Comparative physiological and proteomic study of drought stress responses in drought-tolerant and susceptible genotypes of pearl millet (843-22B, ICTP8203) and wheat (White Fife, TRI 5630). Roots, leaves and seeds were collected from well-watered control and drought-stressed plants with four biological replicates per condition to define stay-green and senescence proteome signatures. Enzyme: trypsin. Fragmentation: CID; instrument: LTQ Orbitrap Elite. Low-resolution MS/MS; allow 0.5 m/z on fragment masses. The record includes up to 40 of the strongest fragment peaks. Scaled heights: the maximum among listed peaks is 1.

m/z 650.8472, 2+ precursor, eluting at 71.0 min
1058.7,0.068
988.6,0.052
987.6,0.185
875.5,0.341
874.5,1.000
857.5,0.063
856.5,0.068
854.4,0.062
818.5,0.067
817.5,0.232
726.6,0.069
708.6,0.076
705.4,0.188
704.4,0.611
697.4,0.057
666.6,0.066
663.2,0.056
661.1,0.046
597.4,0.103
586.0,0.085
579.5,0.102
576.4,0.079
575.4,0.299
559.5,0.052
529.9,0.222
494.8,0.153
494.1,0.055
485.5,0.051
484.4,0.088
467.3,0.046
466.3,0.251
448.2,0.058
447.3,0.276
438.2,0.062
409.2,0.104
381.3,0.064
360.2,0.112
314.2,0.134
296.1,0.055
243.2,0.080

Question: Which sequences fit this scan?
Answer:
1) ELALGLEQSGQR: very strong

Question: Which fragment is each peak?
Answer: b2+ (243.2), b3-H2O+ (296.1), b3+ (314.2), y3+ (360.2), b4-H2O+ or y7++ (409.2), y4+ (447.3), y4+ isotope (448.2), b5-H2O+ (466.3), b5+ (484.4), y10++ (529.9), y5+ (575.4), y5+ isotope (576.4), b6-H2O+ (579.5), b6+ (597.4), y6+ (704.4), y6+ isotope (705.4), b7-H2O+ (708.6), b7+ (726.6), y7+ (817.5), y7+ isotope (818.5), b8+ (854.4), y8-H2O+ (856.5), y8+ (874.5), y8+ isotope (875.5), y9+ (987.6), y9+ isotope (988.6), y10+ (1058.7)

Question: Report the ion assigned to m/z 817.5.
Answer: The annotation at m/z 817.5 is y7+, which stands for the last 7 residues (LEQSGQR), charge 1+.